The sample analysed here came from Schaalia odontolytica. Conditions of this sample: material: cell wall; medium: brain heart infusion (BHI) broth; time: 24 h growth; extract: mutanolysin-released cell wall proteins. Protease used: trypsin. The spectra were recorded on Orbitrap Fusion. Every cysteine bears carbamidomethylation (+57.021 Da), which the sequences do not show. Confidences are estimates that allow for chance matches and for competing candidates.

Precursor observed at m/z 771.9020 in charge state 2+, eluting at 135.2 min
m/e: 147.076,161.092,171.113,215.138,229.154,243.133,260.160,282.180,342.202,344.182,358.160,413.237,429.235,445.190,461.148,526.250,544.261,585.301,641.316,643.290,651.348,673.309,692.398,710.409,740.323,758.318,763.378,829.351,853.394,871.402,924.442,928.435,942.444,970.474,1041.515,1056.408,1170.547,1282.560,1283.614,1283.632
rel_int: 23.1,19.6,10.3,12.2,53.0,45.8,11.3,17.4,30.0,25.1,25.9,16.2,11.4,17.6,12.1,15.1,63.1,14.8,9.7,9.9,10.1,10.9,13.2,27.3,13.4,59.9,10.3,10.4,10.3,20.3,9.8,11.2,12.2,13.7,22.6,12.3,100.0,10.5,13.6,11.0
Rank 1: IEVAPSISEEDLVAA
Confidence in the match: very strong, 99%
Not ruled out: none in contention
PTMs: none | Precursor mass error: +4.5 ppm | Matched intensity: 41% | Protein match: Leucine--tRNA ligase (leuS, A0A0V8RSV4) | Location: 929-943 | Precursor neutral mass: 1541.789 Da | Termini: one end was not made by the enzyme | Order not shown by the fragments: I1-E2, P5-I7, S8-D11
Assignments: y2 = 161.092; a2 = 215.138; b2 = 243.133; y3 = 260.160; b3 = 342.202; int EDL = 358.160; b4 = 413.237; int SEED = 461.148; int PSISEE = 643.290; b7-H2O = 692.398; b7 = 710.409; prec-NH3(2+) = 763.378; b11 = 1170.547; b12 = 1283.632